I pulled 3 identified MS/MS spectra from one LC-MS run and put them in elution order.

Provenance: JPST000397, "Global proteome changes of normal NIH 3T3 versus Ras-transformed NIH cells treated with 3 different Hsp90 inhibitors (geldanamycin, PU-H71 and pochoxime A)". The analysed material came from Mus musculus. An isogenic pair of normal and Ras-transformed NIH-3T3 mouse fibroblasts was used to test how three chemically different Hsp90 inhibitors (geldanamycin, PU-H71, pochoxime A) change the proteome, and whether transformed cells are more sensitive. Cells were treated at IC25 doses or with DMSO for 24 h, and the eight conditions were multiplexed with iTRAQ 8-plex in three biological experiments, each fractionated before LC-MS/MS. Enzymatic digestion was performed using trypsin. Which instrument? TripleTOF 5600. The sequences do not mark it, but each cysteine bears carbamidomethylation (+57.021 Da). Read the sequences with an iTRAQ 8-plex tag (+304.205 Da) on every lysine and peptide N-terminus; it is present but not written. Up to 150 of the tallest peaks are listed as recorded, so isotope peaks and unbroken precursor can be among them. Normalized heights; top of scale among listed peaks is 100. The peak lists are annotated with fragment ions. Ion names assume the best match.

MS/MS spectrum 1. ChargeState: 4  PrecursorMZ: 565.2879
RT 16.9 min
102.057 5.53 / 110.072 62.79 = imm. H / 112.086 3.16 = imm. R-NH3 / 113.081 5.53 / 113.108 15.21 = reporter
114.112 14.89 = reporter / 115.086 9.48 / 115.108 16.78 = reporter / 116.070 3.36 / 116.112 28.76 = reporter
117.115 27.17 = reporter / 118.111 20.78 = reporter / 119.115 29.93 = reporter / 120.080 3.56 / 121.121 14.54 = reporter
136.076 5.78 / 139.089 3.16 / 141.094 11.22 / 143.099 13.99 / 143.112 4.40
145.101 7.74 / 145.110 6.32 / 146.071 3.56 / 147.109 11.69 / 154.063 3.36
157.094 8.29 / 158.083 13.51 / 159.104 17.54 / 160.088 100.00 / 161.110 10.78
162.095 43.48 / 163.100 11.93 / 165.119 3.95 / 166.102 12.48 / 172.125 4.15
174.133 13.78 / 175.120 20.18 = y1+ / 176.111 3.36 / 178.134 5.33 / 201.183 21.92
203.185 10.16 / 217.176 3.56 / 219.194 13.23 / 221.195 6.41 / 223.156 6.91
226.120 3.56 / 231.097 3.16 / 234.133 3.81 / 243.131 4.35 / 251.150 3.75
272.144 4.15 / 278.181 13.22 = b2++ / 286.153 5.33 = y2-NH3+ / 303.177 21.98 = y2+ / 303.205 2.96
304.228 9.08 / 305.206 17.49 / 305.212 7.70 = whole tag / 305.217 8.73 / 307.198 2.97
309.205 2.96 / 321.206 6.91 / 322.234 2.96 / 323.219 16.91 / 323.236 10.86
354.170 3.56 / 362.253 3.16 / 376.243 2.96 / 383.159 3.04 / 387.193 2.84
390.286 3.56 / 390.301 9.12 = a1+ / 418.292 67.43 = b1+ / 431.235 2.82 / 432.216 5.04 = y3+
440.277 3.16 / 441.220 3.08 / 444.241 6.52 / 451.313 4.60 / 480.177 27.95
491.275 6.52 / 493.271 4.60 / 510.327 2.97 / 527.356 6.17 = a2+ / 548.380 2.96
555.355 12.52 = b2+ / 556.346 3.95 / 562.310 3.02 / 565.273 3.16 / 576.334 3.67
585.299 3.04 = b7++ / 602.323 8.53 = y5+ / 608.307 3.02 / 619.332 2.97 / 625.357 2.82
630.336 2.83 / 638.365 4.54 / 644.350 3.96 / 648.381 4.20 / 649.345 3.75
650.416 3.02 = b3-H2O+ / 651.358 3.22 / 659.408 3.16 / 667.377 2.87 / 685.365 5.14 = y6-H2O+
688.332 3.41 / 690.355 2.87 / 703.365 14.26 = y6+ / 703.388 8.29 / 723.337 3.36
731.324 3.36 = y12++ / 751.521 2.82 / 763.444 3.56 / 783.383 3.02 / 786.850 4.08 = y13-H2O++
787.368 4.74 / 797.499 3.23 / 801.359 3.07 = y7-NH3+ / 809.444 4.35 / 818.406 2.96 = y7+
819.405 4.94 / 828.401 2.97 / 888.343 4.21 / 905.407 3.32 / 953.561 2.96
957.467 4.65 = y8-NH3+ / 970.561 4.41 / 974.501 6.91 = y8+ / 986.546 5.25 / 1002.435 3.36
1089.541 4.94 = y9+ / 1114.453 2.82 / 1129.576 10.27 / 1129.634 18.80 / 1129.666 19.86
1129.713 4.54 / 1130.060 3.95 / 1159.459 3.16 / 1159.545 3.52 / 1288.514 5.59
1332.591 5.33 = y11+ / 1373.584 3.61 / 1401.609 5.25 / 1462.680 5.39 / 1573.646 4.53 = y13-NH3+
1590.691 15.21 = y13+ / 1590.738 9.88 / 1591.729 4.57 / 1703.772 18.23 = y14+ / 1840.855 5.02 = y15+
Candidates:
  IHIEENEDRDTGLEQR (99%)
Theoretical neutral mass: 2257.1242 Da; Organism: Mus musculus

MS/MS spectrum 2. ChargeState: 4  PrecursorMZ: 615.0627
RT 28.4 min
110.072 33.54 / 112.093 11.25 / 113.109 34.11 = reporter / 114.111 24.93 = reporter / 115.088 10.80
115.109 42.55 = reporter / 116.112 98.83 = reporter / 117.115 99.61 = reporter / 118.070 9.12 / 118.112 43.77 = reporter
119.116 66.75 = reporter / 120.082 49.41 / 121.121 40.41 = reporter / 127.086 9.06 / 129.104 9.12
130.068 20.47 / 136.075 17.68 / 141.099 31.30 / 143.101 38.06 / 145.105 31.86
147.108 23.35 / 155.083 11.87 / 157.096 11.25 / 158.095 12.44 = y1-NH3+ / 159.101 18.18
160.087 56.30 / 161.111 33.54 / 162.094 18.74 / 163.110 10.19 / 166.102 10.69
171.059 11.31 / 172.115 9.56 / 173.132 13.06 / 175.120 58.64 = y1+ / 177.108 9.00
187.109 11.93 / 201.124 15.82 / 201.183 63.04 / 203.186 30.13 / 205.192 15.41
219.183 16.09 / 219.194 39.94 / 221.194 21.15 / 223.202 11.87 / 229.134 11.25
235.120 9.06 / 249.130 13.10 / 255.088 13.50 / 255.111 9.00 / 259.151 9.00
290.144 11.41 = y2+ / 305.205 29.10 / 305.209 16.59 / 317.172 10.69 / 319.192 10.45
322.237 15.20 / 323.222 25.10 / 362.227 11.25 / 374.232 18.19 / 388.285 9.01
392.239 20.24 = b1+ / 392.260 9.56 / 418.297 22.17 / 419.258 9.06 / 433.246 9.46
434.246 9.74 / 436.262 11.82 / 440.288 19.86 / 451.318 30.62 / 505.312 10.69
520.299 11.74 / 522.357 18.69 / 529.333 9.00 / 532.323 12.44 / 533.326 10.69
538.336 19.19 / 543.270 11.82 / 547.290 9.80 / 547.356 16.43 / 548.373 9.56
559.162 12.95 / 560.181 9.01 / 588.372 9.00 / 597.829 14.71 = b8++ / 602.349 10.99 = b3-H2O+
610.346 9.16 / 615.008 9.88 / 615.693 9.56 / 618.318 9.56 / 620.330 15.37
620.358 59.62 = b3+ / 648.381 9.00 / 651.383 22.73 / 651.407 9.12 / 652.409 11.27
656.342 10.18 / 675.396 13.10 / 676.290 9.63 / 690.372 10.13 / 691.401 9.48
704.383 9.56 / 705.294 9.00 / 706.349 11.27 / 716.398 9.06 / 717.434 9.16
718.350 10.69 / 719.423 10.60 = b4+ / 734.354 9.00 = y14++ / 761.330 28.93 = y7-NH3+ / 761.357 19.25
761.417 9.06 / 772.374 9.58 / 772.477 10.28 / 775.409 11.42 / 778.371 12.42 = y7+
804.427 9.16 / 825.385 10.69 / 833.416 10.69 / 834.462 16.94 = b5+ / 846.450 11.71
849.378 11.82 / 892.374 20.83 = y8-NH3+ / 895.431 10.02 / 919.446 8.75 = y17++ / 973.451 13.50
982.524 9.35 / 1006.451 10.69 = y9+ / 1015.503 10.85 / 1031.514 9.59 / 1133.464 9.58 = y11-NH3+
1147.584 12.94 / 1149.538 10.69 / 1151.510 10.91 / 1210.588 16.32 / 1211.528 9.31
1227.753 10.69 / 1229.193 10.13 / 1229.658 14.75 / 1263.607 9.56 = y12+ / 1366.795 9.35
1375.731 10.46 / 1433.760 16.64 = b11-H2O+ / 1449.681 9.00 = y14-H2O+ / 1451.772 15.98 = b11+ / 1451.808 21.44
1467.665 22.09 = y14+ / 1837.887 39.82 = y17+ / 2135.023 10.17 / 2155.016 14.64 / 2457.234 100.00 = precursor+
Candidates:
  SIDVDRGFLSGPMGSGMRDR (99%)
Theoretical neutral mass: 2456.2207 Da; Organism: Mus musculus

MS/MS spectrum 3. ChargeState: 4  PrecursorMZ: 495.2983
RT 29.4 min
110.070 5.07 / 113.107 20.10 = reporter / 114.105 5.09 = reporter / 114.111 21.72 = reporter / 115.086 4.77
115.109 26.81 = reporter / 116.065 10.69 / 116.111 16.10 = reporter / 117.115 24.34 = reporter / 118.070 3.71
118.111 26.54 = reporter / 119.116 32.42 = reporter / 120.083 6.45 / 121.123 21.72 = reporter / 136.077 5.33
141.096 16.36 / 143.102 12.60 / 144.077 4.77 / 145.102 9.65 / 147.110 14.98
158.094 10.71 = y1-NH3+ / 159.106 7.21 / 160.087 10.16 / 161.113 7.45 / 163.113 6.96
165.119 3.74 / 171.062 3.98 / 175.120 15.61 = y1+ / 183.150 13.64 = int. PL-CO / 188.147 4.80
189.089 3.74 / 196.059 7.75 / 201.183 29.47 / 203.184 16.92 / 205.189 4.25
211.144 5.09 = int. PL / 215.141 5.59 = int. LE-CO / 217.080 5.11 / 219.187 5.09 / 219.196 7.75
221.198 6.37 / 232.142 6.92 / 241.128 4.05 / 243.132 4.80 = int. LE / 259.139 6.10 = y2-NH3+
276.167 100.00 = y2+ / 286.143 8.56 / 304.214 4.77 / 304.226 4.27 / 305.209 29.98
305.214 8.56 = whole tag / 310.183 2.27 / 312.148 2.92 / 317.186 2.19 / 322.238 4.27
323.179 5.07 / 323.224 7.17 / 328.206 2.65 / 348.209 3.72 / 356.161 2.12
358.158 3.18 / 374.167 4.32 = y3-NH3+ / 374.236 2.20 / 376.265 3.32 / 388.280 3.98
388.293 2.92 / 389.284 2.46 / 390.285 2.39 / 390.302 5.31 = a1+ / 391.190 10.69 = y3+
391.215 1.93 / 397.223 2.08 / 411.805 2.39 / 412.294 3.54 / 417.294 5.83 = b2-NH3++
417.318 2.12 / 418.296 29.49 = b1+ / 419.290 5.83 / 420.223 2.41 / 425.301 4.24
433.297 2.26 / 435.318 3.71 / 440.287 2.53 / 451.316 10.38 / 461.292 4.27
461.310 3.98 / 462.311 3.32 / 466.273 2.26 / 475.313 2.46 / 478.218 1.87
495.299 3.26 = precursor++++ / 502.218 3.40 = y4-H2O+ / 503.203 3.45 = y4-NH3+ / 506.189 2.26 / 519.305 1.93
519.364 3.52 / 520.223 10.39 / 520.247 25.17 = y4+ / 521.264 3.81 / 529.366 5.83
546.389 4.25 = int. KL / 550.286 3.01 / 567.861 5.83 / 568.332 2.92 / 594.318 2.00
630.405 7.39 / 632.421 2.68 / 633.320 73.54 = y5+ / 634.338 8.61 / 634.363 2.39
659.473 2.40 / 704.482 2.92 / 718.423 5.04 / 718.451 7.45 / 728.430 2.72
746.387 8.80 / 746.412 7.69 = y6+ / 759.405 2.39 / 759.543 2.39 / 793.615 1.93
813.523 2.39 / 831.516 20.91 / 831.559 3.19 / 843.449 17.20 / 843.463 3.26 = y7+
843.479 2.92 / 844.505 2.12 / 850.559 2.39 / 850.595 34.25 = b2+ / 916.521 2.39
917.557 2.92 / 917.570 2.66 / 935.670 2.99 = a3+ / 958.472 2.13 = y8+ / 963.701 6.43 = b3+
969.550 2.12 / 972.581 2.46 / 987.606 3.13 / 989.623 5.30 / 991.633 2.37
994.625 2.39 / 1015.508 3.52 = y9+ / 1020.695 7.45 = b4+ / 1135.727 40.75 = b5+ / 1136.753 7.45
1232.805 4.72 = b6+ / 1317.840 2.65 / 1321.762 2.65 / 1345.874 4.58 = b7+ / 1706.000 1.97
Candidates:
  IKLGDPLLEDTR (99%)
Theoretical neutral mass: 1977.1720 Da; Organism: Mus musculus